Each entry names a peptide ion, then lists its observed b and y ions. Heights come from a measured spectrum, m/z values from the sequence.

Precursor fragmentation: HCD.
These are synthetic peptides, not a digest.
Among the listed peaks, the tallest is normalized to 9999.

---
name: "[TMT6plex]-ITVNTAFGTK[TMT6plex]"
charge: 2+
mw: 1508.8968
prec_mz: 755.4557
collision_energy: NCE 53
mzs: [343.254, 376.276, 444.302, 477.323, 534.345, 543.370, 657.413, 681.413, 752.450, 758.461, 829.498]
intensities: [9999, 2400, 5698, 700, 1100, 1500, 1700, 500, 200, 500, 200]
assignment: ["b1", "y1", "b2", "y2", "y3", "b3", "b4", "y4", "y5", "b5", "b6"]

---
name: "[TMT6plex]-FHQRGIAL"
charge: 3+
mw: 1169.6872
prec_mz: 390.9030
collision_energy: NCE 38
mzs: [132.102, 203.139, 257.652, 321.682, 373.245, 377.239, 397.735, 399.732, 428.243, 484.785, 514.298, 520.304, 529.346, 642.356, 657.404, 855.479]
intensities: [5497, 1300, 900, 900, 100, 4399, 200, 6298, 9999, 4199, 2900, 800, 400, 1000, 600, 800]
assignment: ["y1", "y2", "b2^2", "b3^2", "y4", "b1", "y7^2", "b4^2", "b5^2", "b6^2", "b2", "b7^2", "y5", "b3", "y6", "b5"]

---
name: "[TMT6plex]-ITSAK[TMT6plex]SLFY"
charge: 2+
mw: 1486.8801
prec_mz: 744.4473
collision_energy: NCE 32
mzs: [329.150, 343.254, 444.302, 480.318, 523.834, 531.334, 580.376, 602.371, 653.910, 886.524, 957.561, 959.629, 1044.593, 1046.661, 1145.640, 1159.745]
intensities: [300, 3798, 1200, 2199, 3701, 800, 9901, 800, 9999, 600, 400, 100, 900, 100, 3200, 100]
assignment: ["y2", "b1", "b2", "b5^2", "b6^2", "b3", "b7^2", "b4", "b8^2", "y5", "y6", "b5", "y7", "b6", "y8", "b7"]

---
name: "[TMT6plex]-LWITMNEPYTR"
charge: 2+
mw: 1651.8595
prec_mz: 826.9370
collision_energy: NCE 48
mzs: [175.119, 276.167, 343.254, 439.230, 529.334, 536.283, 642.418, 743.465, 779.368, 874.506, 988.549, 1011.456]
intensities: [5000, 1000, 9999, 300, 5200, 4899, 2300, 1899, 200, 400, 200, 400]
assignment: ["y1", "y2", "b1", "y3", "b2", "y4", "b3", "b4", "y6", "b5", "b6", "y8"]

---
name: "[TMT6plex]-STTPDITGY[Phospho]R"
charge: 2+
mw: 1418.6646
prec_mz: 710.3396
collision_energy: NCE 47
mzs: [175.119, 317.202, 418.149, 418.250, 475.170, 519.298, 576.218, 689.302, 731.377, 804.329, 844.461, 901.382, 945.509, 1002.429, 1103.477]
intensities: [8798, 5698, 1000, 5698, 2099, 6098, 2199, 8100, 9999, 600, 600, 1700, 200, 100, 300]
assignment: ["y1", "b1", "y2", "b2", "y3", "b3", "y4", "y5", "b5", "y6", "b6", "y7", "b7", "y8", "y9"]

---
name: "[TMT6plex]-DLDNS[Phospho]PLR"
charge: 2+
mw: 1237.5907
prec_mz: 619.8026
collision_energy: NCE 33
mzs: [175.119, 288.203, 345.197, 385.256, 458.281, 573.308, 666.297, 687.351, 854.349, 894.408, 1064.486]
intensities: [3999, 200, 1600, 9999, 500, 7402, 1100, 1300, 200, 300, 300]
assignment: ["y1", "y2", "b1", "y3", "b2", "b3", "y5", "b4", "b5", "y7", "b7"]

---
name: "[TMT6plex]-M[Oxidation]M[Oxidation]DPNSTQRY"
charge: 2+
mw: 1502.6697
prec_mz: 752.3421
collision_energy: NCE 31
mzs: [377.206, 466.241, 567.289, 639.268, 654.321, 661.805, 850.364, 865.416, 980.443, 1127.479]
intensities: [300, 200, 200, 2700, 200, 400, 200, 9999, 200, 200]
assignment: ["b1", "y3", "y4", "b3", "y5", "b9^2", "b5", "y7", "y8", "y9"]

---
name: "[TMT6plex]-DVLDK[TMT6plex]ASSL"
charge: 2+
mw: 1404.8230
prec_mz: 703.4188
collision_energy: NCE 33
mzs: [219.134, 345.197, 444.266, 515.321, 550.839, 557.350, 594.355, 637.871, 672.377, 734.461, 849.488, 962.572, 1061.640]
intensities: [200, 5297, 2800, 3401, 5297, 1700, 6601, 5400, 9999, 9301, 1600, 1700, 1999]
assignment: ["y2", "b1", "b2", "b5^2", "b6^2", "b3", "b7^2", "b8^2", "b4", "y5", "y6", "y7", "y8"]

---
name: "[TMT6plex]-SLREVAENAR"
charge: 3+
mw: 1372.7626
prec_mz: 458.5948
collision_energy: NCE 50
mzs: [175.119, 246.156, 293.697, 317.202, 358.219, 360.199, 407.753, 430.286, 443.271, 489.242, 507.793, 560.279, 564.814, 586.387, 659.347, 715.430, 788.390, 814.498]
intensities: [9999, 1800, 2400, 9398, 2400, 2700, 1000, 3999, 800, 1300, 500, 3000, 200, 100, 1400, 200, 1000, 200]
assignment: ["y1", "y2", "b3^2", "b1", "b4^2", "y3", "b5^2", "b2", "b6^2", "y4", "b7^2", "y5", "b8^2", "b3", "y6", "b4", "y7", "b5"]